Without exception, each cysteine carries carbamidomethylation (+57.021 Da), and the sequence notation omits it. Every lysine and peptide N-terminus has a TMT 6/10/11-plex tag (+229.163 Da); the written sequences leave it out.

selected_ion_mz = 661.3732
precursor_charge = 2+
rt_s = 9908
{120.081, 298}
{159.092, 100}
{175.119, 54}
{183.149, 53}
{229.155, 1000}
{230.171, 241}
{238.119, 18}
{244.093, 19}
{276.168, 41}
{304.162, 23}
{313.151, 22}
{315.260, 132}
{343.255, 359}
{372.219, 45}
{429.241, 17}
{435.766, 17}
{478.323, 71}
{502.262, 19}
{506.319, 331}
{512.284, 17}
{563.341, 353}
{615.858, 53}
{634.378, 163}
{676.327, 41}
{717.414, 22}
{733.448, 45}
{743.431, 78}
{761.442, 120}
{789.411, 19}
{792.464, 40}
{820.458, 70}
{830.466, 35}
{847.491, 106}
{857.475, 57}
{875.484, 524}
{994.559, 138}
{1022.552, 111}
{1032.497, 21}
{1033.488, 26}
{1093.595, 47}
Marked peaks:
* 229.155 = y2
* 875.484 = b6
* 343.255 = b1
* 563.341 = b3
* 506.319 = b2
* 120.081 = imm(F)
* 230.171 = whole tag
* 994.559 = a7
* 315.260 = a1
* 761.442 = b5
* 1022.552 = b7
* 847.491 = a6
* 743.431 = b5-H2O
* 478.323 = a2
* 857.475 = b6-H2O
* 1093.595 = b8
* 733.448 = a5
* 313.151 = internal PTN
Candidates:
- LYGPTNFAPI | 0.99
Elemental formula: C61[13C]4H97N12[15N]O16
Mass error: +2.8 ppm
Backbone bonds with an ion: 7 of 9
From protein: Copine-1 (CPNE1, Q99829)
Position in protein: 385-394
Cleavage: one end was not made by the enzyme

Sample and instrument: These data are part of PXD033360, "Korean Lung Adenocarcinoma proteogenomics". The sample under study is from Homo sapiens. Conditions of this sample: material: lung tissue; clinical group: never-smoker lung adenocarcinoma without EGFR or ALK alteration; extract: tryptic peptides, high-pH reversed-phase fraction, global proteome; fraction: 12. Peptides were generated by digestion with trypsin. Run on Q Exactive, fragmented with HCD.